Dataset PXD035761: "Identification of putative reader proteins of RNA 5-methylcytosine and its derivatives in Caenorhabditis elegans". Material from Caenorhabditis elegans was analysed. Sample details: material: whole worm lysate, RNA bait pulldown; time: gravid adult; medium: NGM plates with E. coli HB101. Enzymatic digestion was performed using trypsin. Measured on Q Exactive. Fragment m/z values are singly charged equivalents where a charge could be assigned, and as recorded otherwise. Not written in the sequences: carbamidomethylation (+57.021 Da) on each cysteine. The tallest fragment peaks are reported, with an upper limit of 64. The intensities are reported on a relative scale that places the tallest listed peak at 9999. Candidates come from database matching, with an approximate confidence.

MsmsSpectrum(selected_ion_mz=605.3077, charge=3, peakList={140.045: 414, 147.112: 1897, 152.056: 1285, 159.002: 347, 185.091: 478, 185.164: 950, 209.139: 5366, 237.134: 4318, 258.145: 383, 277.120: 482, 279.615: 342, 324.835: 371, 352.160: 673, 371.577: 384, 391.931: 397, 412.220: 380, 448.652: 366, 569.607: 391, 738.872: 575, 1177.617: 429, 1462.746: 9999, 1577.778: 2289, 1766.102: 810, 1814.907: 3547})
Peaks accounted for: y1 at 147.112; int PS at 185.091; a2 at 209.139; b2 at 237.134; y2-18 at 258.145; int FE at 277.120; b3 at 352.160; y9 at 1177.617; y12 at 1462.746; y13 at 1577.778
Candidate peptides: {"HVDPSTLEIRFENEK": 0.90}
Chemical formula: C79H124N22O27 | Precursor error: +0.4 ppm | Share of listed intensity explained: 71% | Cleavages seen: 4 of 14 | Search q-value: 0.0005